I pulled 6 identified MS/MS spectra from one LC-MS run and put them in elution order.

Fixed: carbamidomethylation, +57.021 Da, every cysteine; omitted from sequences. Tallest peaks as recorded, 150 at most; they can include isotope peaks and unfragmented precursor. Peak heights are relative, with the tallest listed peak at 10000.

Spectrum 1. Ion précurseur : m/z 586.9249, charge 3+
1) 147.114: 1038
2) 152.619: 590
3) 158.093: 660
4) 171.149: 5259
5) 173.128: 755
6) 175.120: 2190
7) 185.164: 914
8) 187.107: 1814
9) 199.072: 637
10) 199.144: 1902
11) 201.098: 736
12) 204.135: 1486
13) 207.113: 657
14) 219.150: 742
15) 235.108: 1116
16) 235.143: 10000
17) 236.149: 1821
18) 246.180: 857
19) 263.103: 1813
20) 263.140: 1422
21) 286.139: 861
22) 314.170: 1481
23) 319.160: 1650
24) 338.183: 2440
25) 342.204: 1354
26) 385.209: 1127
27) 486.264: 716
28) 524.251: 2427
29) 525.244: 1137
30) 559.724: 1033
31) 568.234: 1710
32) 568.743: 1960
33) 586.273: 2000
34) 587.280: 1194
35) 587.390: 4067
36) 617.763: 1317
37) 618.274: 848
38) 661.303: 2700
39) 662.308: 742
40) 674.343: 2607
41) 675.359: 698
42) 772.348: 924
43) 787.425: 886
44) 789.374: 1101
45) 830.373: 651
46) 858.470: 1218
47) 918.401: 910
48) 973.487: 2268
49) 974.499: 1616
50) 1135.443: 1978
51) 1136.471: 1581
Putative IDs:
  YVFDVGCEQHGEYR - 0.99
Mods: only the fixed ones | Molecular formula: C77H107N21O25S | Protein match: Radial spoke head 1 homolog (RSPH1, Q8WYR4) | Taxon: Homo sapiens
Marked peaks: 175.120 [y1 +R] | 338.183 [y2 +Y] | 524.251 [y4 +GE] | 661.303 [y5 +H] | 789.374 [y6 +Q] | 918.401 [y7 +E] | 1135.443 [y9 +GC] | 568.234 [y9++] | 617.763 [y10++ +V] | 263.140 [b2 +YV] | 525.244 [b4 +FD] | 618.274 [b10++] | 158.093 [y1-NH3] | 772.348 [y6-NH3] | 559.724 [y9-NH3++] | 235.143 [a2] | 235.108 [internal FD-CO] | 263.103 [internal FD] | 236.149 [a2 isotope] | 662.308 [y5 isotope]
Another precursor seems to contribute: VVDALGNAIDGK (2+), giving 147.114 [y1] | 199.144 [b2] | 204.135 [y2] | 314.170 [b3] | 319.160 [y3] | 385.209 [b4] | 858.470 [y9]

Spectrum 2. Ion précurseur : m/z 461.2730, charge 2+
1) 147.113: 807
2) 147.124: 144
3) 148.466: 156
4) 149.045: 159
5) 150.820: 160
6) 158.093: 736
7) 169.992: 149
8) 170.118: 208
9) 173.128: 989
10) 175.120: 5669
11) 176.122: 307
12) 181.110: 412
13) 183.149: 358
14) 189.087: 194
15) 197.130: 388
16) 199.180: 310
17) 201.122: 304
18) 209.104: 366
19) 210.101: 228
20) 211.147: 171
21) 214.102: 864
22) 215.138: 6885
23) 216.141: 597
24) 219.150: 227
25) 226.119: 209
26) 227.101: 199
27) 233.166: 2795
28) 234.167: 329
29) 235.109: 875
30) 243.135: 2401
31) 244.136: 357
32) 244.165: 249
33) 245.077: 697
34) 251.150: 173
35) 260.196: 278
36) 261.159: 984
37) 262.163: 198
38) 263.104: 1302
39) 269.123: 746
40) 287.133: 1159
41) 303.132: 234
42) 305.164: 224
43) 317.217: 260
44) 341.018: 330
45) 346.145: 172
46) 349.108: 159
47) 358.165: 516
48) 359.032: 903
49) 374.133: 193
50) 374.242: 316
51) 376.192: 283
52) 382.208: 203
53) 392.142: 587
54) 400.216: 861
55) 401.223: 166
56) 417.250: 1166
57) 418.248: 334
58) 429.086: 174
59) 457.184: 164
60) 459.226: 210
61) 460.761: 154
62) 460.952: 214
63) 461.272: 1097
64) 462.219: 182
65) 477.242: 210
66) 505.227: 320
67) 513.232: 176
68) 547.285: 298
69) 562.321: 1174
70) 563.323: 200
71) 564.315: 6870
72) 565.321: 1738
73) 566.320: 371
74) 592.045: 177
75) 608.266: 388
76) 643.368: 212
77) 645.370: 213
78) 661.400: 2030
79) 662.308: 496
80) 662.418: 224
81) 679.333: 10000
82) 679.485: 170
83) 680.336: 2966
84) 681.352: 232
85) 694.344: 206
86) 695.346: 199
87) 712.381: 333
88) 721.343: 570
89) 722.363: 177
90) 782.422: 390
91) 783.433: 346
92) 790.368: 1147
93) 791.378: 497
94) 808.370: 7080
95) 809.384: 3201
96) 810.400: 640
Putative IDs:
  LFVTSGGLK - 0.90
Mods: none | Molecular formula: C43H72N10O12 | Protein match: Sperm-associated antigen 6 (SPAG6, O75602) | Taxon: Homo sapiens
Marked peaks: 147.113 [y1 +K] | 260.196 [y2 +L] | 317.217 [y3 +G] | 374.242 [y4 +G] | 562.321 [y6 +TS] | 661.400 [y7 +V] | 261.159 [b2 +LF] | 643.368 [y7-H2O] | 233.166 [a2] | 461.272 [precursor++] | 234.167 [a2 isotope] | 262.163 [b2 isotope] | 563.323 [y6 isotope]

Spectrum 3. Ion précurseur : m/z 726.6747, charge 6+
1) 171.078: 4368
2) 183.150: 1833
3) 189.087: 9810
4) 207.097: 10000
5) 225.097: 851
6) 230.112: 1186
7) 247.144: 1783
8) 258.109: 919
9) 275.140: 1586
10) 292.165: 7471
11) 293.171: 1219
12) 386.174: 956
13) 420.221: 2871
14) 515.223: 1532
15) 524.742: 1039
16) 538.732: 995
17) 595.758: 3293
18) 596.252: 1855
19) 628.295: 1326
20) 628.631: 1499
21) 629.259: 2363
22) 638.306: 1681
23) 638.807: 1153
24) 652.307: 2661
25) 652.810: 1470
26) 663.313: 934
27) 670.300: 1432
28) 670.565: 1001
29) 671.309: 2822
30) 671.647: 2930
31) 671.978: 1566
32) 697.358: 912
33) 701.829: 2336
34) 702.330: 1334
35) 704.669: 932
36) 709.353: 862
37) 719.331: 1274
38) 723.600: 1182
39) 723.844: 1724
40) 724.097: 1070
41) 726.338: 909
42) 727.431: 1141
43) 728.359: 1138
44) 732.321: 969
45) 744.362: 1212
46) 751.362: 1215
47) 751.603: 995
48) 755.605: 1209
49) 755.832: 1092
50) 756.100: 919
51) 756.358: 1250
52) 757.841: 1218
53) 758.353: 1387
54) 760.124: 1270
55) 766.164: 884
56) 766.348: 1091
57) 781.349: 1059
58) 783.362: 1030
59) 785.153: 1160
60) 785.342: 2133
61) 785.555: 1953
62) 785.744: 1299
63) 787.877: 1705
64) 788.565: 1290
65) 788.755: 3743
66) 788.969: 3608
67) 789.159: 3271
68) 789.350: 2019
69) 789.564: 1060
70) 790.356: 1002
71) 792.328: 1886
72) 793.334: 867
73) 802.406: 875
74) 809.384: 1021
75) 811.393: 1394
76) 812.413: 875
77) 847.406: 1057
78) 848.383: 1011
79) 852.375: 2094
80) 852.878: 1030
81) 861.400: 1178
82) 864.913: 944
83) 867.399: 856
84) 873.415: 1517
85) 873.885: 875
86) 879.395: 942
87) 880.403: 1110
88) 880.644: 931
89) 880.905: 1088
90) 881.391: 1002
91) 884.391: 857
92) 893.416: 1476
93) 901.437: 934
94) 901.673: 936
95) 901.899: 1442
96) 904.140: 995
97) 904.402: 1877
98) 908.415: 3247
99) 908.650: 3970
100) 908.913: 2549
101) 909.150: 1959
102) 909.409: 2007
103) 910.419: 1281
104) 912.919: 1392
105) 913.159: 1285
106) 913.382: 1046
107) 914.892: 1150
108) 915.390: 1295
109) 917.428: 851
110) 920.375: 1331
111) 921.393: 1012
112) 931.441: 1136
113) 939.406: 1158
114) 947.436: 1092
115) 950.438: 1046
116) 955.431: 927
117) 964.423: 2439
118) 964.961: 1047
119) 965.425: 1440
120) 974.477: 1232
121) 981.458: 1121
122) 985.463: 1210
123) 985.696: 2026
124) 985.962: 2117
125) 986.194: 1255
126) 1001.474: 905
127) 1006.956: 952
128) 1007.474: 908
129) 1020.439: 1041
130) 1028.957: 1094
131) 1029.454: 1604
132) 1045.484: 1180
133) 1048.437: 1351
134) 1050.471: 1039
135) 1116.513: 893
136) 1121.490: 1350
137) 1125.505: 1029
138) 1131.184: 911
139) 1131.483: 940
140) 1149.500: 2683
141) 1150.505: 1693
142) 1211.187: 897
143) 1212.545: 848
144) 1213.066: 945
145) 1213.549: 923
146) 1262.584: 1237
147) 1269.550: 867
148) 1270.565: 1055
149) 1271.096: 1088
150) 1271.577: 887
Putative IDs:
  YKQESSESHNIVITEHEVAQDDHLTQQYNEDRNPIST - 0.99
Mods: none | Molecular formula: C183H280N54O70 | Protein match: Semenogelin-2 (SEMG2, Q02383) | Taxon: Homo sapiens
Marked peaks: 207.097 [y2 +ST] | 802.406 [y7] | 931.441 [y8 +E] | 1045.484 [y9 +N] | 783.362 [y13++] | 908.415 [y15++ +HL] | 947.436 [y24+++] | 292.165 [b2 +YK] | 420.221 [b3 +Q] | 275.140 [b4++ +E] | 852.375 [b7 +SSE] | 939.406 [b8 +S] | 538.732 [b9++ +H] | 595.758 [b10++ +N] | 652.307 [b11++ +I] | 701.829 [b12++ +V] | 873.415 [b15++ +ITE] | 628.295 [b16+++ +H] | 671.309 [b17+++ +E] | 1213.066 [b21++] | 1270.565 [b22++ +D] | 847.406 [b22+++] | 189.087 [y2-H2O] | 921.393 [b8-H2O] | 864.913 [b15-NH3++] | 723.844 [precursor-NH3^6] | 386.174 [internal DRN] | 515.223 [internal NEDR] | 293.171 [b2 isotope] | 628.631 [b16+++ isotope] | 652.810 [b11++ isotope] | 671.647 [b17+++ isotope] | 671.978 [b17+++ 2nd isotope] | 702.330 [b12++ isotope] | 908.913 [y15++ isotope] | 909.409 [y15++ 2nd isotope]

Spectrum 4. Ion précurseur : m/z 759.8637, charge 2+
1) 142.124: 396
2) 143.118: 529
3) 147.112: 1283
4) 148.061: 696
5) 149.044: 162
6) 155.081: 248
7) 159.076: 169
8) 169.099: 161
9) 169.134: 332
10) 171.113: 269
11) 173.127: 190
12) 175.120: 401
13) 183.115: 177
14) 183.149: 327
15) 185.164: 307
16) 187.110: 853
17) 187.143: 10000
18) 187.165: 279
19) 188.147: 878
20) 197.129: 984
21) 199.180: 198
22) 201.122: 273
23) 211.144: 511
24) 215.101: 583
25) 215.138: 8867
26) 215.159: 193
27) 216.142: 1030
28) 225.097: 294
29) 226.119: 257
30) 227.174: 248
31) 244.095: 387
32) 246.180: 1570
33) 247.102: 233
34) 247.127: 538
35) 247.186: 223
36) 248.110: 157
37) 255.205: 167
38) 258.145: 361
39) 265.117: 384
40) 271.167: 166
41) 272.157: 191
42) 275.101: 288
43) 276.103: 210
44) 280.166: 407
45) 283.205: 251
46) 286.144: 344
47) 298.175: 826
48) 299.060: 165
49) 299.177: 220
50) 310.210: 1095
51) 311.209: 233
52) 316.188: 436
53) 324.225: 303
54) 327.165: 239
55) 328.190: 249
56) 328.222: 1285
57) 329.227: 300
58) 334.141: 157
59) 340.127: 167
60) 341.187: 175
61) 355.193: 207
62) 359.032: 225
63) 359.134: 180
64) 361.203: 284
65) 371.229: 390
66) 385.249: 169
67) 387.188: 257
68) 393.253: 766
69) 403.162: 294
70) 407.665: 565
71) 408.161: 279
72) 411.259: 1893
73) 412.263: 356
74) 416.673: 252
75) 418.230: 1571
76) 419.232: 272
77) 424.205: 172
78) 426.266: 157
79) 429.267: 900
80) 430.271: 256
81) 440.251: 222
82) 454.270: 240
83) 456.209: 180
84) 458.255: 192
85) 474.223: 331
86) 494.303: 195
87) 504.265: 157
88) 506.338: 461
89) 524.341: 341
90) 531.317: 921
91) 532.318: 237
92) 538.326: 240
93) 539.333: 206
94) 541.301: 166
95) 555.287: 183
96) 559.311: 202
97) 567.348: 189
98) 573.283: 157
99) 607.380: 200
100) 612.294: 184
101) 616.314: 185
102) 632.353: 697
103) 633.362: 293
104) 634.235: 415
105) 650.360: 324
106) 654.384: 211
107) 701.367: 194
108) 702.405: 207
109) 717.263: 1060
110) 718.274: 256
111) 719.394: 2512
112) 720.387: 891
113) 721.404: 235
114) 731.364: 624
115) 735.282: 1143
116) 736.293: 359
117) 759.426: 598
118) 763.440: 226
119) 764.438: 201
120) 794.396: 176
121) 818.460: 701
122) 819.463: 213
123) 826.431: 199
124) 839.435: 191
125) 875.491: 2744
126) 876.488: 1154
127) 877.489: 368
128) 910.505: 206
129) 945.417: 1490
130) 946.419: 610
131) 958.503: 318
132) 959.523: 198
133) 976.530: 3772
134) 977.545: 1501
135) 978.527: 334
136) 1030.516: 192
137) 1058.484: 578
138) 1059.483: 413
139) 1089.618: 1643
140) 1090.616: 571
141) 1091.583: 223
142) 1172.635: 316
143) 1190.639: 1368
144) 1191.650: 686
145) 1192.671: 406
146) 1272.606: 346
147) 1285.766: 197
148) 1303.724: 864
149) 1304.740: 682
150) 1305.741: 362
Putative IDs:
  HSDYMTPLLVDVE - 0.90
Mods: none | Molecular formula: C67H103N15O23S | Protein match: Ciliary microtubule associated protein 1A (CIMAP1A, Q96PU9) | Taxon: Homo sapiens
Marked peaks: 148.061 [y1 +E] | 247.127 [y2 +V] | 225.097 [b2 +HS] | 340.127 [b3 +D] | 634.235 [b5 +YM] | 735.282 [b6 +T] | 416.673 [b7++ +P] | 945.417 [b8 +L] | 1058.484 [b9 +L] | 1272.606 [b11 +VD] | 717.263 [b6-H2O] | 359.134 [b6-H2O++] | 407.665 [b7-H2O++] | 946.419 [b8 isotope] | 1059.483 [b9 isotope]
Another precursor seems to contribute: TILTLTGVSTLGDVK (2+), giving 147.112 [y1] | 215.138 [b2] | 246.180 [y2] | 328.222 [b3] | 418.230 [y4] | 531.317 [y5] | 719.394 [y7] | 818.460 [y8] | 875.491 [y9] | 976.530 [y10] | 1089.618 [y11]

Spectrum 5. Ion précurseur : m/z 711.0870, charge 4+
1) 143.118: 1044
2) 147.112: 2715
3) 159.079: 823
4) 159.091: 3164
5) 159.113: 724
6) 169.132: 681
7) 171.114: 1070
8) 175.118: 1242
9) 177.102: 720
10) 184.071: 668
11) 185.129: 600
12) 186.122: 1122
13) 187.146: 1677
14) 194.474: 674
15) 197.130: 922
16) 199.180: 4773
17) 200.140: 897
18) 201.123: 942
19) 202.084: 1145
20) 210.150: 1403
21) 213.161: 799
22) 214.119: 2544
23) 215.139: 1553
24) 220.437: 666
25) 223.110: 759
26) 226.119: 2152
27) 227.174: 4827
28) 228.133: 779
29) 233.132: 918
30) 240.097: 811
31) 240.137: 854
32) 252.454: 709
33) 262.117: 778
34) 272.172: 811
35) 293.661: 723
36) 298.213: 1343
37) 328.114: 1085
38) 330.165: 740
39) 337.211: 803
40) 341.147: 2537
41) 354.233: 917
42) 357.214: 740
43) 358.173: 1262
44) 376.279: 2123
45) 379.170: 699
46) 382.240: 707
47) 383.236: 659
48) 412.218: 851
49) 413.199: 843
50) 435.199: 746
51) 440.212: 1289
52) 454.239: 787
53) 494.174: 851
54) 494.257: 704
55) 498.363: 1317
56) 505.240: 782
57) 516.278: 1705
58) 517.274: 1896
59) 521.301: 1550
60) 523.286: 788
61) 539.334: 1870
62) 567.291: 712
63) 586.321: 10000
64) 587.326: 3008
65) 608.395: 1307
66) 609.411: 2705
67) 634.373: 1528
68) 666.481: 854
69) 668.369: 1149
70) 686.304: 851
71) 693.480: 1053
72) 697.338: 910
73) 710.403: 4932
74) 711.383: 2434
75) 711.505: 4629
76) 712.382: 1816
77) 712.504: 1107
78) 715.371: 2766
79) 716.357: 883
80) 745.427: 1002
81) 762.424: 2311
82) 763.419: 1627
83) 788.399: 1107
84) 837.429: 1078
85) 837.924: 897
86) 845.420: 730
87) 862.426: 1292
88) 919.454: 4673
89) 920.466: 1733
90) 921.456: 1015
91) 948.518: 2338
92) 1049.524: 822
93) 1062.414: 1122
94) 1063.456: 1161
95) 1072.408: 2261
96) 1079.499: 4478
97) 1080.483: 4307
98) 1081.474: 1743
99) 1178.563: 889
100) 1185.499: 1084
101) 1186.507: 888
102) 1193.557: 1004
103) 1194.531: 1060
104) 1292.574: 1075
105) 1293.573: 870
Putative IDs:
  ILASSCCSSNILGSVNVCGFEPDQVK - 0.90
Mods: only the fixed ones | Molecular formula: C118H193N33O42S3 | Protein match: Outer dense fiber protein 1 (ODF1, Q14990) | Taxon: Homo sapiens
Marked peaks: 147.112 [y1 +K] | 586.321 [y5] | 293.661 [y5++] | 715.371 [y6 +E] | 862.426 [y7 +F] | 919.454 [y8 +G] | 1079.499 [y9 +C] | 1178.563 [y10 +V] | 1292.574 [y11 +N] | 227.174 [b2 +IL] | 298.213 [b3 +A] | 357.214 [y3-NH3] | 697.338 [y6-H2O] | 845.420 [y7-NH3] | 1062.414 [b10-H2O] | 199.180 [a2] | 341.147 [internal PDQ] | 358.173 [internal GSVN] | 440.212 [internal PDQV] | 494.174 [internal CGFE] | 587.326 [y5 isotope] | 1293.573 [y11 isotope]

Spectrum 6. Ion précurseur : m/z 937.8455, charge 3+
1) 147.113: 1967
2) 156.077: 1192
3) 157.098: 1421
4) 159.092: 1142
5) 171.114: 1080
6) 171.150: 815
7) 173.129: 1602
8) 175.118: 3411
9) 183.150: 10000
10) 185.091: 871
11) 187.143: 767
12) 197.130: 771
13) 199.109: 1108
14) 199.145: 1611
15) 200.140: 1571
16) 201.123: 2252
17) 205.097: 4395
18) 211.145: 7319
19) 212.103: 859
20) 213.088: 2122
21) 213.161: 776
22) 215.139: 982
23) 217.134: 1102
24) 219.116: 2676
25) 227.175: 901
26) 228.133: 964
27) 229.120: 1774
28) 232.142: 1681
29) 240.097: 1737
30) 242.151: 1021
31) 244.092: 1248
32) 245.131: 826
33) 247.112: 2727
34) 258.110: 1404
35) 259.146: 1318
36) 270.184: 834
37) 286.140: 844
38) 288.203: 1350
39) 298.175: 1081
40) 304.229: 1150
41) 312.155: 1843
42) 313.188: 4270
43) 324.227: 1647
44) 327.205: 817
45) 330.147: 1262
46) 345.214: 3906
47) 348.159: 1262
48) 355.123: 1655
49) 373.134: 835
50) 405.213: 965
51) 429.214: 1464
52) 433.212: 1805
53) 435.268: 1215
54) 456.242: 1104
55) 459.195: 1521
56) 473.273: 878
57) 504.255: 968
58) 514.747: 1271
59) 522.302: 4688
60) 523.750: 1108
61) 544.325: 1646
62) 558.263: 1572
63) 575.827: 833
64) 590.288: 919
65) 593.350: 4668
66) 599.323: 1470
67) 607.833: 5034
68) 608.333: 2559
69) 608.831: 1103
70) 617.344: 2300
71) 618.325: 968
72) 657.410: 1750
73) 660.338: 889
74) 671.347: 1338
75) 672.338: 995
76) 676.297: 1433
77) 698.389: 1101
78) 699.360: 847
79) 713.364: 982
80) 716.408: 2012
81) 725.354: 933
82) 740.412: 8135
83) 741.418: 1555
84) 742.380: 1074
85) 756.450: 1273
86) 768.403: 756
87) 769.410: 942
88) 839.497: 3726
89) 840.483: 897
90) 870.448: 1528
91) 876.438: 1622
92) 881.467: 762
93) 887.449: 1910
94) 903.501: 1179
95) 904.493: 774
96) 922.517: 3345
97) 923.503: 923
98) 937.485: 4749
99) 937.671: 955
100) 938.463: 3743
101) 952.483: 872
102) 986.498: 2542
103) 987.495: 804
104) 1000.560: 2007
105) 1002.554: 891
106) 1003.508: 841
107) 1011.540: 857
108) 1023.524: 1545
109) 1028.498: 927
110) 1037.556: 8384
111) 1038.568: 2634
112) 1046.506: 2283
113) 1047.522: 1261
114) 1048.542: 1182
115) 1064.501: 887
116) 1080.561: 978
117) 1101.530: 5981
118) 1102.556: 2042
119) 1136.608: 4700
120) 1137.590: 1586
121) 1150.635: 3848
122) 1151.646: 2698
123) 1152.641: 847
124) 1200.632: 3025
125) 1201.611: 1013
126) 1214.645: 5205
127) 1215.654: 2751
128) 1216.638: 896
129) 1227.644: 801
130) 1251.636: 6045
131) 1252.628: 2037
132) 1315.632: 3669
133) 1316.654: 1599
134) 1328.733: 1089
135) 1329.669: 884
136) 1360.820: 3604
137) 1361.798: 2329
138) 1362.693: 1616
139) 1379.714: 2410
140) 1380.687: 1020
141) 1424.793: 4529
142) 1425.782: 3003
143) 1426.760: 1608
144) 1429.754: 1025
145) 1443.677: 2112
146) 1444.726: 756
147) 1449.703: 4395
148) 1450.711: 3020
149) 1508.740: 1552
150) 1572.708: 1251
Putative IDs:
  M(+15.99)VTVGIVCTSPILPLPDVM(+15.99)VLAQPTK - 0.90
Mods: oxidation on M1 and oxidation on M19 | Molecular formula: C125H215N29O37S3 | Protein match: Golgi-associated RAB2 interactor protein 3 (GARIN3, Q8TC56) | Taxon: Homo sapiens
Marked peaks: 147.113 [y1 +K] | 345.214 [y3 +PT] | 473.273 [y4 +Q] | 756.450 [y7 +VLA] | 903.501 [y8 +M(+15.99)] | 1002.554 [y9 +V] | 1214.645 [y11 +PD] | 607.833 [y11++] | 1424.793 [y13 +PL] | 1048.542 [y19++] | 247.112 [b2 +M(+15.99)V] | 348.159 [b3 +T] | 504.255 [b5 +VG] | 617.344 [b6 +I] | 716.408 [b7 +V] | 876.438 [b8 +C] | 1064.501 [b10 +TS] | 327.205 [y3-H2O] | 456.242 [y4-NH3] | 228.133 [y4-H2O++] | 839.497 [y8-CH4SO] | 575.827 [y11-CH4SO++] | 330.147 [b3-H2O] | 429.214 [b4-H2O] | 599.323 [b6-H2O] | 698.389 [b7-H2O] | 1046.506 [b10-H2O] | 219.116 [a2] | 608.333 [y11++ isotope] | 608.831 [y11++ 2nd isotope] | 1215.654 [y11 isotope]
Another precursor seems to contribute: FGVEQDVDM(+15.99)VFASFIR (2+), giving 175.118 [y1] | 205.097 [b2] | 288.203 [y2] | 433.212 [b4] | 522.302 [y4] | 676.297 [b6] | 740.412 [y6] | 1315.632 [y11]

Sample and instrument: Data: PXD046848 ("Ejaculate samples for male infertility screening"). Taxon: Homo sapiens. The protease here was trypsin. Analysis was carried out on Q Exactive HF.